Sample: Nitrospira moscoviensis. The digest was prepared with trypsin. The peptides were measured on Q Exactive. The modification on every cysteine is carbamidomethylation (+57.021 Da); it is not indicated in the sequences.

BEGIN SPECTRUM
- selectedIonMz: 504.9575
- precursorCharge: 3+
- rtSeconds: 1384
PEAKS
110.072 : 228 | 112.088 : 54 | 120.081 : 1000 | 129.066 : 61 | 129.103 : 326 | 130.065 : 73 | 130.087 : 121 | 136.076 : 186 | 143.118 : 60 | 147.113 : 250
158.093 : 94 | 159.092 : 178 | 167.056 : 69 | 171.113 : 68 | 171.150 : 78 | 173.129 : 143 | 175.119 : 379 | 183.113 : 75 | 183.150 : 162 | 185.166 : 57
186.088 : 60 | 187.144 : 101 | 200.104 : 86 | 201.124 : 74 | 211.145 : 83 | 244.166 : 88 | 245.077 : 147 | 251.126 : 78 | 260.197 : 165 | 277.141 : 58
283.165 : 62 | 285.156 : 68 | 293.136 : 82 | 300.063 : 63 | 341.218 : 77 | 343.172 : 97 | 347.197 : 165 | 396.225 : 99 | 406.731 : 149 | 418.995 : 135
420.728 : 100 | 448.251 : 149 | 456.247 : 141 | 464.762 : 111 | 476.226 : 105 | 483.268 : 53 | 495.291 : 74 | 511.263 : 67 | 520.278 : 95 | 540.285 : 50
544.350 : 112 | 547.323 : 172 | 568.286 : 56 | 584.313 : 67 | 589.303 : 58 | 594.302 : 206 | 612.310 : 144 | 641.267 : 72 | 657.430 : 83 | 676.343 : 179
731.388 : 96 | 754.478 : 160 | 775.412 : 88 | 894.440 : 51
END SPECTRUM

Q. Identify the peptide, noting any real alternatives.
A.
* RGEPATFPLGQVIK (99%)

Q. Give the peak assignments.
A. [(147.113, "y1"), (260.197, "y2"), (244.166, "y4^2"), (544.350, "y5"), (657.430, "y6"), (754.478, "y7"), (343.172, "b3"), (511.263, "b5"), (612.310, "b6"), (129.103, "y1-18"), (130.087, "y1-17"), (594.302, "b6-18"), (483.268, "a5"), (584.313, "a6"), (285.156, "int. GQV"), (341.218, "int. QVI"), (396.225, "int. PLGQ"), (495.291, "int. PLGQV"), (112.088, "R-17 immonium"), (120.081, "F immonium")]

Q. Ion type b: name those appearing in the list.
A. b3, b5 and b6.

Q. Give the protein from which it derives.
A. Peptidyl-prolyl cis-trans isomerase (fkpA, A0A0K2GB55), residues 160 to 173.

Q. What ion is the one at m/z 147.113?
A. The peak at m/z 147.113 is the ion y1, which here means the last residue (K), charge 1+.